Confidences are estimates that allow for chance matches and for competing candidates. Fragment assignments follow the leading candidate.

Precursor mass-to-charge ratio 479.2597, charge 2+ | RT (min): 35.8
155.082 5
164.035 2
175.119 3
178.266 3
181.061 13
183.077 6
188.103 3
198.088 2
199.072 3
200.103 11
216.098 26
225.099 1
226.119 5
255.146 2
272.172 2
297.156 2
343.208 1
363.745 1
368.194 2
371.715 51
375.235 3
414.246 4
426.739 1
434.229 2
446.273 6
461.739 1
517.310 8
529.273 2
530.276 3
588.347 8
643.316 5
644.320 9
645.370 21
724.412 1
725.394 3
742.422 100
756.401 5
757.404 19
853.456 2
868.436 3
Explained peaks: 175.119 [y1]; 375.235 [y3]; 446.273 [y4]; 517.310 [y5]; 588.347 [y6]; 645.370 [y7]; 742.422 [y8]; 371.715 [y8^2+]; 216.098 [b2]; 724.412 [y8-H2O]; 725.394 [y8-NH3]; 853.456 [y9-NH3]; 426.739 [y9-H2O^2+]; 198.088 [b2-H2O]; 199.072 [b2-NH3]; 188.103 [a2]; 155.082 [int PG]; 226.119 [int QP]; 297.156 [int PGAA]; 368.194 [int PGAAA]
Best hit: SQPGAAASIR (confidence 0.99)
Elemental formula: C39H68N14O14
Calculated mass: 956.5039 Da
Share of listed intensity explained: 73%
Bonds covered: 7 of 9
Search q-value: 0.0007
Protein: Trigger factor (tig, Q2K952)
Protein positions: 403-412
Residues whose order the peaks leave open: S1-Q2, S8-I9
Probable co-eluting peptide: AQLNDAAPR, charge 2, m/z 478.25; its peaks: 200.103 [b2]; 272.172 [y2]; 343.208 [y3]; 414.246 [y4]; 529.273 [y5]; 643.316 [y6]; 756.401 [y7]

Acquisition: The origin of the sample is Rhizobium etli CFN 42. Sample conditions: strain: CFN42; material: free-living cells; setting: free-living culture; time: 6 h growth; medium: minimal medium with ammonium chloride and succinate. The digestion used trypsin. Acquisition: HCD on LTQ.